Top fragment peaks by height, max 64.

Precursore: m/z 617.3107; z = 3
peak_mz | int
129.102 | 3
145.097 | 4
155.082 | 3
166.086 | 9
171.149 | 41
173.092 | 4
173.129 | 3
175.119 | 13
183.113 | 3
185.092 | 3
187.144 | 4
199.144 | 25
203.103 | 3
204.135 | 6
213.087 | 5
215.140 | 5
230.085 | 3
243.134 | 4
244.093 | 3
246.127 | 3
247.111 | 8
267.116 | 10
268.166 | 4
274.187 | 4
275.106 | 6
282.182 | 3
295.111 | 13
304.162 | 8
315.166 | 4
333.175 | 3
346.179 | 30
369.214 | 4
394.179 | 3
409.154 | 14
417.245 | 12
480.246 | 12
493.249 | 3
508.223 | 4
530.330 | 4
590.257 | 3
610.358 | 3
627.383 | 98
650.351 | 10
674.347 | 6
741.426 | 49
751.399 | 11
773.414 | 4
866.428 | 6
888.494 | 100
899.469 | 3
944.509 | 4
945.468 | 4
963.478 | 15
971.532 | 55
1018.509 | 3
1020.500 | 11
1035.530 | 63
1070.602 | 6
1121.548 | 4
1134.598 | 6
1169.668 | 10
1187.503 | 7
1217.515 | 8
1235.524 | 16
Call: ATLTVNETGPDTGIFEGK, probability 90%
Elemental formula: C80H128N20O30; Error: -0.1 ppm; Intensity explained: 14%; Backbone bonds with an ion: 10 of 17; Protein match: Putative Surface associated S-layer protein (NCAV_0187, A0A2K5AP30); Protein positions: 929-946; Species: Candidatus Nitrosocaldus; Order taken from the database: A1-T2, L3-E7, G13-I14, G17-K18
Annotation: y9 (963.478) | y4 (480.246) | y7 (751.399) | y10 (1020.500) | y6 (650.351) | y8 (866.428) | y2 (204.135) | b2 (173.092) | y3-H2O (315.166) | a2 (145.097) | y9-H2O (945.468) | y11 (1121.548) | b4-H2O (369.214) | b3-H2O (268.166) | y3 (333.175) | y1-H2O (129.102) | b2-H2O (155.082)

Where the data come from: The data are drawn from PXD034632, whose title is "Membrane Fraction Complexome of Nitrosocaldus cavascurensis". Species sampled: Candidatus Nitrosocaldus cavascurensis. Conditions of this sample: material: cell membrane fraction; medium: freshwater medium with 1 mM ammonium chloride and 1 mM pyruvate; setting: bioreactor batch culture at 68 °C, pH 7.0; extract: n-dodecyl-beta-D-maltoside solubilized membrane proteins, blue-native PAGE gel bands. For digestion, trypsin was used. Measurements were performed with Q Exactive HF as the instrument. Fragment peaks have been charge-reduced to 1+ wherever their charge could be determined.